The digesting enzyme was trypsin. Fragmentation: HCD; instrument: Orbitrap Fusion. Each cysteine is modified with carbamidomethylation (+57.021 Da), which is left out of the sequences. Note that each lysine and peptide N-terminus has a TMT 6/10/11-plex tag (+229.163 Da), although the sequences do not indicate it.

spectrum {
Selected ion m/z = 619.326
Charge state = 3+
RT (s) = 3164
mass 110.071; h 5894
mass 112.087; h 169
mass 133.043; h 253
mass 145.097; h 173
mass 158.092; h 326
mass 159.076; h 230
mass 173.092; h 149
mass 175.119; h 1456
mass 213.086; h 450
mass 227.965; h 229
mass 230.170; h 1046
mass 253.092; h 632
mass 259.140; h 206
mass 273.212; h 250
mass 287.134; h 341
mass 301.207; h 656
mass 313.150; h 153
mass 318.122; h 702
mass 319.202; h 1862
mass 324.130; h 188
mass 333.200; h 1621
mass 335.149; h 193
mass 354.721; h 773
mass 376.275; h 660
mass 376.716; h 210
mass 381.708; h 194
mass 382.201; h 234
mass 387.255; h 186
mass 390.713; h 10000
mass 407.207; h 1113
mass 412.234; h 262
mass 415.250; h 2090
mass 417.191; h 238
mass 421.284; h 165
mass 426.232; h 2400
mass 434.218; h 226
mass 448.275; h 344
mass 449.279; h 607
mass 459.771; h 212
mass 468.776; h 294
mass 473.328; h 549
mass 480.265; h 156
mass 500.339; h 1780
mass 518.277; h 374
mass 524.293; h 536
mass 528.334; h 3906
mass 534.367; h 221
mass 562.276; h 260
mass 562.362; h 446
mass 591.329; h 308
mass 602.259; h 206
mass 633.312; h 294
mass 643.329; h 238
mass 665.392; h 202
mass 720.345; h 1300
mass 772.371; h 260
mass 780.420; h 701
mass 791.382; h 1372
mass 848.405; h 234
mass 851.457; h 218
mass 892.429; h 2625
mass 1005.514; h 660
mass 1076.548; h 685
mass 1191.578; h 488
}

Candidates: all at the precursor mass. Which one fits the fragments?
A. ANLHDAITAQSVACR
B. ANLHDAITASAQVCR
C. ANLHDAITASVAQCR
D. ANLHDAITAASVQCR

Option B, ANLHDAITASAQVCR. Compare the matched b and y ions: 17 for A, 20 for B, 18 for C and 18 for D.

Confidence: almost certain, 99%
Ions assigned: 175.119 is y1, 335.149 is y2, 434.218 is y3, 562.276 is y4, 633.312 is y5, 720.345 is y6, 791.382 is y7, 892.429 is y8, 1005.514 is y9, 1076.548 is y10, 1191.578 is y11, 301.207 is b1, 415.250 is b2, 528.334 is b3, 665.392 is b4, 333.200 is b4++, 780.420 is b5, 390.713 is b5++, 851.457 is b6, 426.232 is b6++, 158.092 is y1-NH3, 318.122 is y2-NH3, 417.191 is y3-NH3, 381.708 is b5-H2O++, 382.201 is b5-NH3++, 524.293 is b8-H2O++, 273.212 is a1, 387.255 is a2, 500.339 is a3, 145.097 is int TA-CO, 159.076 is int AS, 173.092 is int TA, 253.092 is int HD, 287.134 is int SAQ, 324.130 is int HDA, 110.071 is H immonium, 112.087 is R-NH3 immonium, 133.043 is C(cam) immonium, 230.170 is whole tag